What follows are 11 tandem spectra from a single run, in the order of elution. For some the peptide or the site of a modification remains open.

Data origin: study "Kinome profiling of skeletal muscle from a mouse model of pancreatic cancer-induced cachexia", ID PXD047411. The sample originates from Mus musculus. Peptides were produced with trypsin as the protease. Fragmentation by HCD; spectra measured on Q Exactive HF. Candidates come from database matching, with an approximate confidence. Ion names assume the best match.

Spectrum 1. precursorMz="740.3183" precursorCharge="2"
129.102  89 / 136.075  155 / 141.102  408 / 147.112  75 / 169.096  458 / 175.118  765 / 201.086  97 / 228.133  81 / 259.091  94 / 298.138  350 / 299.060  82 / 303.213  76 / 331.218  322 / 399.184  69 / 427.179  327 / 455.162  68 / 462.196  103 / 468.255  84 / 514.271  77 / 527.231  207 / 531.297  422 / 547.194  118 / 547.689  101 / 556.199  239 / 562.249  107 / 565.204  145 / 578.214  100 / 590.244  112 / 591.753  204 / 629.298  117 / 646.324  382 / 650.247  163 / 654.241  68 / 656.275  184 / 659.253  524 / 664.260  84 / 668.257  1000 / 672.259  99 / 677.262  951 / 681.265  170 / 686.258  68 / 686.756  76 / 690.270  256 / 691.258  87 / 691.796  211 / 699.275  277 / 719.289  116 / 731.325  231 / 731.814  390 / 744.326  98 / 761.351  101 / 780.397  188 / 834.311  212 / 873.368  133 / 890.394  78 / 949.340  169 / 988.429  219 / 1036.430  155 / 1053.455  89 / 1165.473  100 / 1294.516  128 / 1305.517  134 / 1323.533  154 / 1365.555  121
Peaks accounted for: 175.118: y1 +R, 331.218: y2 +R, 531.297: y4 +AE, 646.324: y5 +D, 761.351: y6 +D, 890.394: y7 +E, 1053.455: y8 +Y, 527.231: y8^2, 591.753: y9^2 +E, 656.275: y10^2 +E, 691.796: y11^2 +A, 169.096: b2 +PA, 298.138: b3 +E, 427.179: b4 +E, 590.244: b5 +Y, 719.289: b6 +E, 834.311: b7 +D, 949.340: b8 +D, 1305.517: b11 +AER, 514.271: y4-NH3, 629.298: y5-NH3, 744.326: y6-NH3, 873.368: y7-NH3, 1036.430: y8-NH3, 1165.473: y9-NH3, 1294.516: y10-NH3, 1365.555: y11-NH3, 141.102: a2, 399.184: a4, 562.249: a5, 201.086: int(AE), 259.091: int(EE), 136.075: Imm-Y
Hits:
1) PAEEYEDDAERR (0.99)

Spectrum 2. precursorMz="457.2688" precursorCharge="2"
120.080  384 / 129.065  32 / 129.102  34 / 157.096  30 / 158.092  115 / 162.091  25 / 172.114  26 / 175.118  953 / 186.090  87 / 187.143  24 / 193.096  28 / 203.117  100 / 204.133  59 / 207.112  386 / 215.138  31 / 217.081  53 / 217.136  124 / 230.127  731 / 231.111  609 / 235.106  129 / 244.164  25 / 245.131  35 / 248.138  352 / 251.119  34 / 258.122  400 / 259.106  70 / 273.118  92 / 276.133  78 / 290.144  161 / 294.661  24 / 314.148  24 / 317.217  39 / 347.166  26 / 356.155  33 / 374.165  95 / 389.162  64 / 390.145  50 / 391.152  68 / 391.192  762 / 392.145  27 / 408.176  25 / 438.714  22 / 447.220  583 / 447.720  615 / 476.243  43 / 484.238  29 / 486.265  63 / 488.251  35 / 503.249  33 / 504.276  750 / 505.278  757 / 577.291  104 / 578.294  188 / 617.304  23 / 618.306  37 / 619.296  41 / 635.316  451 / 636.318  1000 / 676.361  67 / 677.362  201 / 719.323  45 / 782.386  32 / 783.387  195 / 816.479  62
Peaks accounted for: 204.133: y2 +GK, 317.217: y3 +L, 816.479: y8, 484.238: b5, 129.102: y1-H2O, 157.096: a2
Hits:
1) PSDALILGK (0.30)
2) anything else (0.70)

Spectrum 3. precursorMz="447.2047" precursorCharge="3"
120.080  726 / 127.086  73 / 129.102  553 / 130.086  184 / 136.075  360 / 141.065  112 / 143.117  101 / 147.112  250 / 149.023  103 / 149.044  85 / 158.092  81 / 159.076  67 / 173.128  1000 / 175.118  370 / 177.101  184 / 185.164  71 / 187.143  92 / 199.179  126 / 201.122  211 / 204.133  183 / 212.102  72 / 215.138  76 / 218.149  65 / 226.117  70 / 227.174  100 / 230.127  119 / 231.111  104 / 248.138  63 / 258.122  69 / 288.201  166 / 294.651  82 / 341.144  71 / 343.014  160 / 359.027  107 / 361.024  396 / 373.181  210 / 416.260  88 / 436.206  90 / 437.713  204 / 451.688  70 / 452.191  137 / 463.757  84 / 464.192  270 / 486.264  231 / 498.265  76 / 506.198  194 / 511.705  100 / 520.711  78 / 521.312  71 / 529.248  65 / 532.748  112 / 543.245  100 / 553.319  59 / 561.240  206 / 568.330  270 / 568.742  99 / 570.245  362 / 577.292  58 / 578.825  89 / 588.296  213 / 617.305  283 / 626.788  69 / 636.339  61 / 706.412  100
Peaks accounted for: 147.112: y1 +K, 204.133: y2 +G, 520.711: y9^2, 570.245: y10^2 +V, 626.788: y11^2 +L, 201.122: b2 +SL, 129.102: y1-H2O, 130.086: y1-NH3, 511.705: y9-H2O^2, 561.240: y10-H2O^2, 173.128: a2
Hits:
1) SLVEESQLPDGK with a calcium ion in place of two protons (+37.947 Da); the site is not settled (0.40)
2) anything else (0.60)

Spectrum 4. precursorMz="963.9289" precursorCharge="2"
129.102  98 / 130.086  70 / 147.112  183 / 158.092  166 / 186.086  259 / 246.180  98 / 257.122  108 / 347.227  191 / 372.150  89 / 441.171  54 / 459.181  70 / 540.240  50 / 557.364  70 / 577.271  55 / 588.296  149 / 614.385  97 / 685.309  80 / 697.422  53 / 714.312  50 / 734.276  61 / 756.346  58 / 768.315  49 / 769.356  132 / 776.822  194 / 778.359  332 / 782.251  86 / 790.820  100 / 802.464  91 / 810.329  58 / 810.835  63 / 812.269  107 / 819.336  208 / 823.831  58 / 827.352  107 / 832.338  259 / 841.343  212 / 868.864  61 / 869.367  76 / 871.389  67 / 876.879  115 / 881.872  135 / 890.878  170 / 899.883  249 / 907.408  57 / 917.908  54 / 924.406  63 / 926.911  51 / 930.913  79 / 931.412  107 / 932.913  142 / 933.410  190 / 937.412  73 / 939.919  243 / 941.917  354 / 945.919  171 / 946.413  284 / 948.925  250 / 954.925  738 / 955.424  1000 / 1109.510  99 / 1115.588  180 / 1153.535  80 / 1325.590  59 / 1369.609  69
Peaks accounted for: 147.112: y1 +K, 246.180: y2 +V, 347.227: y3 +T, 557.364: y5 +PI, 614.385: y6 +G, 802.464: y8 +ST, 1115.588: y11 +PSE, 1369.609: y13 +SE[+37.9469], 685.309: y13^2, 778.359: y15^2 +SV, 871.389: y17^2 +AD, 186.086: b2 +NA, 257.122: b3 +A, 372.150: b4 +D, 459.181: b5 +S, 812.269: b8 +VSE[+37.9469], 129.102: y1-H2O, 130.086: y1-NH3, 697.422: y7-H2O, 769.356: y15-H2O^2, 827.352: y16-NH3^2, 441.171: b5-H2O, 540.240: b6-H2O, 158.092: a2, 954.925: parent-H2O^2, 955.424: parent-NH3^2
Hits:
1) NAADSVSEPSESTGPITVK plus a calcium ion in place of two protons (+37.947 Da), site not determined (0.90)

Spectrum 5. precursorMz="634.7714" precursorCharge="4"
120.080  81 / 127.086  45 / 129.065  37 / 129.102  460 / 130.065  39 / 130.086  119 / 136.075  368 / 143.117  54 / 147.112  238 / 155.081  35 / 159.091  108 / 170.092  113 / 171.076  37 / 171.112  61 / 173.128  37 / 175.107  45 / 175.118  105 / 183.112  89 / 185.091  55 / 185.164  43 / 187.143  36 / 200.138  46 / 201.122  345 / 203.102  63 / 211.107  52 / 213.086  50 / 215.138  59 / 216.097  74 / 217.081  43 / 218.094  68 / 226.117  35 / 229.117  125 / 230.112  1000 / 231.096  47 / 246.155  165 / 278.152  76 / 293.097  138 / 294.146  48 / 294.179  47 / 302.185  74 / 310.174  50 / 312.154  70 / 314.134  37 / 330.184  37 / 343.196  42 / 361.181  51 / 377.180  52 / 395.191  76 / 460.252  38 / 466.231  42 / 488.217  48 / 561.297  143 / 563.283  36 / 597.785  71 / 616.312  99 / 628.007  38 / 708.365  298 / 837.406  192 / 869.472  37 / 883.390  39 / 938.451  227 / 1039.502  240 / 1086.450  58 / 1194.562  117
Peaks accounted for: 147.112: y1 +K, 278.152: y2 +M, 1086.450: y8, 129.102: y1-H2O, 130.086: y1-NH3, 218.094: a2, 136.075: Imm-Y, 159.091: Imm-W
Hits:
1) NMM[+15.9949]HIQSDNAYKEDYNTWMK via the M+1 peak (0.30)
2) NM[+15.9949]MHIQSDNAYKEDYNTWMK via the M+1 peak (0.25)
3) anything else (0.45)

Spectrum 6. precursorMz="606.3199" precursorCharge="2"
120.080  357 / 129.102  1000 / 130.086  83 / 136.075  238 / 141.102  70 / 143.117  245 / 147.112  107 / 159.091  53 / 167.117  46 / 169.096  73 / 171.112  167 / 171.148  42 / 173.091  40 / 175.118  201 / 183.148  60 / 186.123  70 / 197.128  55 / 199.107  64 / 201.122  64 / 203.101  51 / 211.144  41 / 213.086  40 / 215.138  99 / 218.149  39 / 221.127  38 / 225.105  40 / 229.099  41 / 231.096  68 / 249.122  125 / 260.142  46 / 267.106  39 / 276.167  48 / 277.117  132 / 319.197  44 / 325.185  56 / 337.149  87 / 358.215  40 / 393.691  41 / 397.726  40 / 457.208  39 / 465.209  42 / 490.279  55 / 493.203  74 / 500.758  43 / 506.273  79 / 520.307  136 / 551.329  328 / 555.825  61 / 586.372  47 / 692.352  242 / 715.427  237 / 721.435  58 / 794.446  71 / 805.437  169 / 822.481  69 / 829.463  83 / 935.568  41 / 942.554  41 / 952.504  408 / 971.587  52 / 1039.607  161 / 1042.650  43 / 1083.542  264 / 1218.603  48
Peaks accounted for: 175.118: y1 +R, 276.167: y2 +T, 506.273: y4 +MV, 692.352: y5 +W, 805.437: y6 +L, 952.504: y7 +F, 1083.542: y8 +M, 260.142: b2 +KM, 120.080: Imm-F, 159.091: Imm-W
Hits:
1) KMFLWMVTR (0.99)

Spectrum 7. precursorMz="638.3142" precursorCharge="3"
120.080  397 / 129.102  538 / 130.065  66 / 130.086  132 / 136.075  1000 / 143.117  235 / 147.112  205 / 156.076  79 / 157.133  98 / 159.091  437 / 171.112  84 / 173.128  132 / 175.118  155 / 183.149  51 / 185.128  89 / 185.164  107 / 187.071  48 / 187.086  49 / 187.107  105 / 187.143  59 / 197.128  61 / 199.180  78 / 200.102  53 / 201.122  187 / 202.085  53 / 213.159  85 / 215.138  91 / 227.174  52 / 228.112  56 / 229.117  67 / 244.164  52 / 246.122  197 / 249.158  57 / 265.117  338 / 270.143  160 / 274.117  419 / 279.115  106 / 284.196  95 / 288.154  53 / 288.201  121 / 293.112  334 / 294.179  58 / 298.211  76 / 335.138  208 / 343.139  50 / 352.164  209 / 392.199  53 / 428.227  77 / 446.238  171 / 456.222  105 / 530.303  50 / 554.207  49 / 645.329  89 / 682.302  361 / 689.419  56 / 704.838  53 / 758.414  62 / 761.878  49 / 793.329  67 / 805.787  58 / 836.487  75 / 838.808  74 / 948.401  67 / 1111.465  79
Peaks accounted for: 147.112: y1 +K, 682.302: y6, 948.401: y8 +HE, 1111.465: y9 +Y, 704.838: y12^2 +ALL, 293.112: b2 +YE, 129.102: y1-H2O, 130.086: y1-NH3, 793.329: y7-H2O, 265.117: a2, 284.196: int(VLA), 298.211: int(LAL), 136.075: Imm-Y
Hits:
1) YEVLALLYHEPPED[-18.0106]DK (0.15)
2) YEVLALLYHEPPEDD[-18.0106]K (0.15)
3) anything else (0.70)

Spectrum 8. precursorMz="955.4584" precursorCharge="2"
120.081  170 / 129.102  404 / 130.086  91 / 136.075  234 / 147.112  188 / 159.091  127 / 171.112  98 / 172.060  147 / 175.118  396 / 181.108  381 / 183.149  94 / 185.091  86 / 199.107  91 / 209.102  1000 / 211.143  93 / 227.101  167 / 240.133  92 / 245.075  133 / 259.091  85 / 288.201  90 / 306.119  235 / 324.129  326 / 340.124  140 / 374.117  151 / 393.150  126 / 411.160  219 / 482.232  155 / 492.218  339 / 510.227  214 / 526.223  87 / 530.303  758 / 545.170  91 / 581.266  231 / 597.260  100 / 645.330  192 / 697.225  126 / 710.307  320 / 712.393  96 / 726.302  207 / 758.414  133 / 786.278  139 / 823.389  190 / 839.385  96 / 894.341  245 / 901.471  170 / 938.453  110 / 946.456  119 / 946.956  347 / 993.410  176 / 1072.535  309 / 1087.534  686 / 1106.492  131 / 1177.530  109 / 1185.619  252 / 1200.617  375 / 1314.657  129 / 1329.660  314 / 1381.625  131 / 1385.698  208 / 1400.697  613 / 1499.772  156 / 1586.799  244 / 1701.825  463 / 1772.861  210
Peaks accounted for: nothing assigned
Hits: none found

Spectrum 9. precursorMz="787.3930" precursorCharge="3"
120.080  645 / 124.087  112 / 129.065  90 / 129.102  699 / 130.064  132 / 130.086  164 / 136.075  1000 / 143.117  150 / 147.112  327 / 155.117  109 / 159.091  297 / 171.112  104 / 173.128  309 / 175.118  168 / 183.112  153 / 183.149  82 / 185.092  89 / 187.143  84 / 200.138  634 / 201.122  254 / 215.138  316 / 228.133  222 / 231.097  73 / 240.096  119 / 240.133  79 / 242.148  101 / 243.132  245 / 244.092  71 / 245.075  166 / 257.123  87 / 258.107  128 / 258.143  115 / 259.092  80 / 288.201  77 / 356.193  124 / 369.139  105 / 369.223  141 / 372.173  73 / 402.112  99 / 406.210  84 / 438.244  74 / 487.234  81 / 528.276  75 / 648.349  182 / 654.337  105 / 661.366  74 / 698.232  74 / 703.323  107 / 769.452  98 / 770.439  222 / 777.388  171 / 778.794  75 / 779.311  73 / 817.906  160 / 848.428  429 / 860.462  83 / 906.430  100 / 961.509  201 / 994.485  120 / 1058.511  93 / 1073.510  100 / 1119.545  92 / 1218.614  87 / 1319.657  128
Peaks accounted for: 406.210: y3 +HIH, 648.349: y6 +GGK, 777.388: y7 +E, 848.428: y8 +A, 961.509: y9 +I, 1218.614: y11 +EQ, 1319.657: y12 +T, 817.906: y15^2 +SDL, 228.133: b2 +NL, 356.193: b3 +Q, 994.485: y18-NH3^2, 1058.511: y19-NH3^2, 200.138: a2, 240.096: int(AEG-H2O), 244.092: int(EGG), 258.107: int(AEG)
Hits:
1) NLQQEISDLTEQIAEGGKHIH (0.90)

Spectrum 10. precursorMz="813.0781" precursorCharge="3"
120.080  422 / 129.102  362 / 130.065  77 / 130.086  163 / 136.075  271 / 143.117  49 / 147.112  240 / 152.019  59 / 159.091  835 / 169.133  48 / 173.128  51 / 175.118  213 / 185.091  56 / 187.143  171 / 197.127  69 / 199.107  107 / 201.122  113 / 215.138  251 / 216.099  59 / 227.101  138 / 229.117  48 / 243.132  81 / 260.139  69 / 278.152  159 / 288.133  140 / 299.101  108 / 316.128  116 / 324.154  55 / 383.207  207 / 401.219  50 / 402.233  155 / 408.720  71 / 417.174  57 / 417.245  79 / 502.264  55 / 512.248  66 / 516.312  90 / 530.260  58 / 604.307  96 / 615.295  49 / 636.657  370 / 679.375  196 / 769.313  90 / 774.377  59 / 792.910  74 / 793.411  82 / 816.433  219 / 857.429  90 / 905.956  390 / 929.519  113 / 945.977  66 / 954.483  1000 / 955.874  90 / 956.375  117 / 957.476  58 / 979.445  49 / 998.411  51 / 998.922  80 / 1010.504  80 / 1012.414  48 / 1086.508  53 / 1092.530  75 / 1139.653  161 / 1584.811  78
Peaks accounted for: 175.118: y1 +R, 417.245: y3 +LE, 516.312: y4 +V, 679.375: y5 +Y, 816.433: y6 +H, 408.720: y6^2, 929.519: y7 +L, 1139.653: y9 +PI, 1584.811: y14, 792.910: y14^2, 857.429: y15^2 +E, 905.956: y16^2 +P, 954.483: y17^2 +P, 215.138: b2 +LT, 401.219: b3 +W, 530.260: b4 +E, 945.977: y17-NH3^2, 197.127: b2-H2O, 383.207: b3-H2O, 512.248: b4-H2O, 187.143: a2, 502.264: a4, 185.091: int(SP), 199.107: int(EP-CO), 227.101: int(EP), 243.132: int(LE), 260.139: int(TW-CO), 288.133: int(TW), 316.128: int(WE), 324.154: int(EPP), 417.174: int(TWE), 120.080: Imm-F, 136.075: Imm-Y, 159.091: Imm-W, 793.411: y14^2 iso1
Hits:
1) LTWEPPEFD[-18.0106]GGSPILHYVLER (0.60)
2) LTWEPPEFDGGS[-18.0106]PILHYVLER (0.25)
3) anything else (0.15)

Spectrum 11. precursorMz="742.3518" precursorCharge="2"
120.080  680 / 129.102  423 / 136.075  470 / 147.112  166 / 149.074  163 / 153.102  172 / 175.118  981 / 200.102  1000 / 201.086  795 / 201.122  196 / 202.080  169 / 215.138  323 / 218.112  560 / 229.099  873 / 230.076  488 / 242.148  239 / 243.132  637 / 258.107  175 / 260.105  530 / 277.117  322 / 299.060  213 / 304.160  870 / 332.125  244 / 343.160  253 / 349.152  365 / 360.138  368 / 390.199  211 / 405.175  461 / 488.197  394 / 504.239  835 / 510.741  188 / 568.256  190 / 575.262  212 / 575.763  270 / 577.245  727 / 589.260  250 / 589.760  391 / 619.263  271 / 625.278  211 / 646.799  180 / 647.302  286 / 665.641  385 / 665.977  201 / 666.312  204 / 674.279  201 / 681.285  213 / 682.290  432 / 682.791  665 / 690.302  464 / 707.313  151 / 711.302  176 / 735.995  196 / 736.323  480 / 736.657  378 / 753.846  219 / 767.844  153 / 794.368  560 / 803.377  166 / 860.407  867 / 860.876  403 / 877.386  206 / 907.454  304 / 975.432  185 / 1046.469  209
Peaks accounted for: 218.112: y2 +QA, 349.152: y3 +M, 577.245: y5 +PM, 243.132: b2 +IE, 390.199: b3 +F, 647.302: b5 +EQ, 794.368: b6 +F, 907.454: b7 +L, 200.102: y2-H2O, 201.086: y2-NH3, 332.125: y3-NH3, 215.138: a2, 360.138: int(PMM), 405.175: int(FEQ), 488.197: int(PMMQ), 120.080: Imm-F
Hits:
1) IEFEQFLPMMQA (0.99)